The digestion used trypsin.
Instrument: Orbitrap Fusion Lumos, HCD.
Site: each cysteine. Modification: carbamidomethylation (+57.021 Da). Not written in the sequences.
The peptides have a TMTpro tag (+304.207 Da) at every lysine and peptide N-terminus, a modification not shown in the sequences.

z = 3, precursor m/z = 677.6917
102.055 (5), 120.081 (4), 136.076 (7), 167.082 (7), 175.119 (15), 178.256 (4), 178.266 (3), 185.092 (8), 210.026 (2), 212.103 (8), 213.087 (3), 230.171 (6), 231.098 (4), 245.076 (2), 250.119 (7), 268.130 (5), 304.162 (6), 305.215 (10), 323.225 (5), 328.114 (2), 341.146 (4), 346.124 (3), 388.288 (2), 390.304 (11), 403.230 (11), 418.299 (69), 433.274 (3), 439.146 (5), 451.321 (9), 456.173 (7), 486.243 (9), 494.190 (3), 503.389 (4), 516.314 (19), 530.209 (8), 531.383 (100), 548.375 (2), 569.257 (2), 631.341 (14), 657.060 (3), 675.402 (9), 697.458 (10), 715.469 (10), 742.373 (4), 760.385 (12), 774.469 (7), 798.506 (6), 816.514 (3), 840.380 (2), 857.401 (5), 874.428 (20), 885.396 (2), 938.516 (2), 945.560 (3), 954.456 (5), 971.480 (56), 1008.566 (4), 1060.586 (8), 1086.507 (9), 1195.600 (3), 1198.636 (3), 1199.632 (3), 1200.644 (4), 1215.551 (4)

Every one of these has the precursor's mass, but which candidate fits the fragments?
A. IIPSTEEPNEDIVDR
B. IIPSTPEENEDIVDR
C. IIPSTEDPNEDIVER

Candidate C: IIPSTEDPNEDIVER. Matching the b and y ions to the spectrum gives 8 for A, 6 for B and 17 for C.

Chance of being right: 0.99
Marked peaks:
  175.119 y1
  304.162 y2
  403.230 y3
  516.314 y4
  631.341 y5
  760.385 y6
  874.428 y7
  971.480 y8
  486.243 y8²⁺
  1086.507 y9
  1215.551 y10
  418.299 b1
  531.383 b2
  715.469 b4
  816.514 b5
  945.560 b6
  1060.586 b7
  742.373 y6-H2O
  857.401 y7-NH3
  954.456 y8-NH3
  697.458 b4-H2O
  798.506 b5-H2O
  390.304 a1
  503.389 a2
  167.082 internal PS-H2O
  185.092 internal PS
  212.103 internal PN
  213.087 internal DP
  231.098 internal TE
  245.076 internal ED
  328.114 internal TED-H2O
  341.146 internal PNE
  346.124 internal TED
  456.173 internal EDPN
  530.209 internal PSTED
  569.257 internal PNEDI
  102.055 imm(E)
  305.215 intact tag